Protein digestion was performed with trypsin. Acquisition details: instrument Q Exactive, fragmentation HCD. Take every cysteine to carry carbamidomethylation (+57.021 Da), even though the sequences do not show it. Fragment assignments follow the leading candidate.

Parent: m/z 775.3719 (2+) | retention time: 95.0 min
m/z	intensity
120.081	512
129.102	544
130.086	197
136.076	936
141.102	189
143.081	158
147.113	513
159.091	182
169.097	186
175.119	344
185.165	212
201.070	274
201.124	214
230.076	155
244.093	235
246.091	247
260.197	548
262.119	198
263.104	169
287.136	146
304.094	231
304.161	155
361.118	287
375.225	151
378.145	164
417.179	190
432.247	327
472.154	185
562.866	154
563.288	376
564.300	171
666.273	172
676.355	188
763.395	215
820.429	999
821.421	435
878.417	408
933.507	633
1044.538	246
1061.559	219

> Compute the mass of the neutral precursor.
1548.729 Da; that is (m/z − 1.00728) times 2.

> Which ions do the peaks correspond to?
147.113: y1 +K
260.197: y2 +I
375.225: y3 +D
432.247: y4 +G
563.288: y5 +M
763.395: y7 +SL
820.429: y8 +G
933.507: y9 +L
1061.559: y10 +Q
246.091: b2 +MN
361.118: b3 +D
129.102: y1-H2O
130.086: y1-NH3
1044.538: y10-NH3
472.154: b4-NH3
201.124: int(SL)
230.076: int(ND)
244.093: int(DQ)
304.094: int(MGD)
417.179: int(LMGD)

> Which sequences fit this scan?
1. MNDQQLGSLMGDIK, 99%

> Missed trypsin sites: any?
Missed sites: 0.